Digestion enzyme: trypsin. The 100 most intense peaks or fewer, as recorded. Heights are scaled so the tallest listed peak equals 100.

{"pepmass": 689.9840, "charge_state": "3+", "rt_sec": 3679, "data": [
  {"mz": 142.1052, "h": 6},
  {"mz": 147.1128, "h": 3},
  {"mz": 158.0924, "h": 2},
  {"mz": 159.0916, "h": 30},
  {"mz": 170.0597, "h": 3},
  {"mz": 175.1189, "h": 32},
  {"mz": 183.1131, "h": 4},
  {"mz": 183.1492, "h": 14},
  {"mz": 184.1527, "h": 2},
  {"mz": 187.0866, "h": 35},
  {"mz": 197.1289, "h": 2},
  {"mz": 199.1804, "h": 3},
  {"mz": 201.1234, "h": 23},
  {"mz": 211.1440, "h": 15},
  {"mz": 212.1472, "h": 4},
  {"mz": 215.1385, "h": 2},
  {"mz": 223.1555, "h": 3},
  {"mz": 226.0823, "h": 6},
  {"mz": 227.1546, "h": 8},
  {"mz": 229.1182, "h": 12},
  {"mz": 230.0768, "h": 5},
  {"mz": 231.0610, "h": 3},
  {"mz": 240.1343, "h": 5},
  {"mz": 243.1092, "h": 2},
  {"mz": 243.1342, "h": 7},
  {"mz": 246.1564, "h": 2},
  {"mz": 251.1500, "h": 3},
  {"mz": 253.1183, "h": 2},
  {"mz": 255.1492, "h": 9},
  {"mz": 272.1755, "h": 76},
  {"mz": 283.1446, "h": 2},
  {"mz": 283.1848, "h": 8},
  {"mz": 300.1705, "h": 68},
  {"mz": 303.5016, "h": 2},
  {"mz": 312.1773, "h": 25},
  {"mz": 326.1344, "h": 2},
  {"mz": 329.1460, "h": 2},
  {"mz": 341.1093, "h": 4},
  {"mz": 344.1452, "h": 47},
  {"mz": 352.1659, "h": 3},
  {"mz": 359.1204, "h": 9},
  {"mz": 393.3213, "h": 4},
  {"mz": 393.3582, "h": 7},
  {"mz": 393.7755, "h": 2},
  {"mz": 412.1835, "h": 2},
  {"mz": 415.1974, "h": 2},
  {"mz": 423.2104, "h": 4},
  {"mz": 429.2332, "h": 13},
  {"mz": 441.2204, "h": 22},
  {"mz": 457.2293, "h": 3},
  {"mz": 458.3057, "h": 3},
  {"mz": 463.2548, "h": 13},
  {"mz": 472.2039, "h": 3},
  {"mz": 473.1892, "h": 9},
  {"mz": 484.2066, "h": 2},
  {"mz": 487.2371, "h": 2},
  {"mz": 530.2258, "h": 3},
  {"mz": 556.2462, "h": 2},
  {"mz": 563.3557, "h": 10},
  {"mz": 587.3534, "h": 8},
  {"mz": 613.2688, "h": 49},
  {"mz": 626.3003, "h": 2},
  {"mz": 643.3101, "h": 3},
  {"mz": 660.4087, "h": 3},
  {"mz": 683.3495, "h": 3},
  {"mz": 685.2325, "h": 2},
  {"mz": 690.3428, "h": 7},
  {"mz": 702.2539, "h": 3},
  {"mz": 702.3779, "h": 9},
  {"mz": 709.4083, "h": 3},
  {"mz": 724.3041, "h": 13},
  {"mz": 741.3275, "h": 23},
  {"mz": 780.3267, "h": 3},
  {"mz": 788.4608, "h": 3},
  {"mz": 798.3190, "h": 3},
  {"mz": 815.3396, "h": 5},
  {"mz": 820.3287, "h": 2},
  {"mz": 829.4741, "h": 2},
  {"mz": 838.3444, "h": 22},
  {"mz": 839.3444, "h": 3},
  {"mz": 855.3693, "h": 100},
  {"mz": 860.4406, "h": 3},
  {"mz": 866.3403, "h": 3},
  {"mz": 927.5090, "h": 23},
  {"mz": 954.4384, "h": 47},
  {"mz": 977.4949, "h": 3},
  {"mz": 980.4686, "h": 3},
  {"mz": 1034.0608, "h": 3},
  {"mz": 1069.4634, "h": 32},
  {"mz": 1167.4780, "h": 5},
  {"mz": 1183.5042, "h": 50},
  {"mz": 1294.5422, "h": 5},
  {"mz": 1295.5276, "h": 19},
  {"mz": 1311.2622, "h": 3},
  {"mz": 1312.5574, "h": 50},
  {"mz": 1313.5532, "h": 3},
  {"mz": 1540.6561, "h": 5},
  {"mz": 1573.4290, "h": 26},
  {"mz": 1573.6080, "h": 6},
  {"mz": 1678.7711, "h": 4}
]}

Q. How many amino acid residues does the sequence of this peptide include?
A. 17 residues in total.

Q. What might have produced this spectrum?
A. LWLDDIENDVNQGDEHR
Estimated confidence: 0.98

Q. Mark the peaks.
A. 158.0924 = y1-NH3 | 159.0916 = immonium W | 175.1189 = y1 | 201.1234 = internal LD-CO | 215.1385 = internal IE-CO | 229.1182 = internal LD | 230.0768 = internal ND | 231.0610 = internal DD | 243.1092 = internal NQ | 243.1342 = internal IE | 272.1755 = a2 | 300.1705 = b2 | 312.1773 = y2 | 329.1460 = internal NDV | 341.1093 = internal END-H2O | 344.1452 = internal LDD | 359.1204 = internal END | 415.1974 = internal WLD | 423.2104 = y3-H2O | 441.2204 = y3 | 457.2293 = internal LDDI | 472.2039 = internal DIEN | 473.1892 = internal DDIE | 530.2258 = internal WLDD | 556.2462 = y4 | 613.2688 = y5 | 643.3101 = b5 | 724.3041 = y6-NH3 | 741.3275 = y6 | 838.3444 = y7-NH3 | 839.3444 = y7-NH3 isotope | 855.3693 = y7 | 954.4384 = y8 | 1069.4634 = y9 | 1183.5042 = y10 | 1294.5422 = y11-H2O | 1295.5276 = y11-NH3 | 1312.5574 = y11 | 1313.5532 = y11 isotope | 1540.6561 = y13

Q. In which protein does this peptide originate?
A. Protein kinase (A0A3Q0KIA3), residues 18 to 34.

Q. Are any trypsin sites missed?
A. Count: 0.

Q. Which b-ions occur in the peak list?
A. b2 and b5.

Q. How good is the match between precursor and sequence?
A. That is an error of +0.4 ppm, since the calculated m/z is 689.9837.